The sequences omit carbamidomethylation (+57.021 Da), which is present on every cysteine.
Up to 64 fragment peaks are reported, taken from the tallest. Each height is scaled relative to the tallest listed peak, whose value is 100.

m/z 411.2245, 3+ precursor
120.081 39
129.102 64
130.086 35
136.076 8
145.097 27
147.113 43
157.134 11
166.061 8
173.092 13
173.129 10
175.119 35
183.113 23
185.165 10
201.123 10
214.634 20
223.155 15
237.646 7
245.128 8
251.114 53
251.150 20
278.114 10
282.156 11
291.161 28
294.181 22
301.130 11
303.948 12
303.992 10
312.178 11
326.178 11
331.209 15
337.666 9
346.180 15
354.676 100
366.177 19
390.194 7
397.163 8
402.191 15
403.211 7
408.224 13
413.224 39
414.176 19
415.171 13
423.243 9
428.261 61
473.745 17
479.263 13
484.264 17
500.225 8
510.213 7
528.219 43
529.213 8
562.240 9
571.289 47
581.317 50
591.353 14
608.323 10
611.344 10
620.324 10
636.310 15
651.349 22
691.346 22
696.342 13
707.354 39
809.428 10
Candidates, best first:
1. TAIHIDPATHR: 99%
Mods: none | Elemental formula: C53H86N18O16 | Mass error: +3.9 ppm | Matched intensity: 26% | Bonds covered: 9 of 10 | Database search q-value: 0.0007 | Protein: Fatty acid synthase (FASN, P49327) | Position in protein: 1053-1063 | Protein's organism: Homo sapiens | Residues whose order the peaks leave open: T1-A2
Ion assignments: {"175.12": "y1", "312.18": "y2", "413.22": "y3", "484.26": "y4", "581.32": "y5", "291.16": "y5^2+", "696.34": "y6", "809.43": "y7", "473.75": "y8^2+", "173.09": "b2", "423.24": "b4", "651.35": "b6", "326.18": "b6^2+", "282.16": "y5-H2O^2+", "145.10": "a2", "366.18": "int HID", "479.26": "int IHID"}

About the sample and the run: Organism(s): Homo sapiens. Cells lysed in 8 M urea, reduced, alkylated with iodoacetamide, trypsin digested, C18 desalted; nanoLC on C18 column, Q Exactive HF-X, positive DDA top 40 HCD, m/z 350-1500, label-free. The sample: strain: RD cell line; EV-A71 strain H; material: cells; medium: DMEM with 2% FBS; treatment: EV-A71 infection + vehicle (PBS); dose: MOI 0.01; time: 24 h. The protease here was trypsin. The fragments were produced by HCD.